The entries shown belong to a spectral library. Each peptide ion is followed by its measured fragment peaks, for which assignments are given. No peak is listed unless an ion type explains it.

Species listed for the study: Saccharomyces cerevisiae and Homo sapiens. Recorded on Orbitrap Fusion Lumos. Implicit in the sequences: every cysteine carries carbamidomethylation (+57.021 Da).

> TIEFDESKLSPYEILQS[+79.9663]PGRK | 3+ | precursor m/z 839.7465
187.144 <100> a2
215.139 <38> b2
344.182 <21> b3
390.168 <17> internal-PYE
457.289 <37> y4
526.312 <8> y5-H3PO4
635.354 <8> y11-H3PO4^2
654.370 <21> y6-H3PO4
684.340 <7> y11^2
735.323 <7> b6
767.454 <21> y7-H3PO4
768.371 <8> y19^3
807.089 <26> precursor-H3PO4^3
842.973 <8> y15-H3PO4^2
865.430 <12> y7
880.537 <9> y8-H3PO4
965.008 <14> y17-H3PO4^2
1014.000 <10> y17^2
1038.544 <22> y18-H3PO4^2
1087.539 <9> y18^2
1088.035 <15> y18^2 isotope
1103.066 <44> y19-H3PO4^2
1143.546 <12> y19-NH3^2
1150.567 <13> b10
1152.053 <16> y19^2
1269.698 <14> y11-H3PO4
1356.729 <11> y12-H3PO4
1367.670 <10> y11
1539.720 <11> b13
Chance of being right: 99%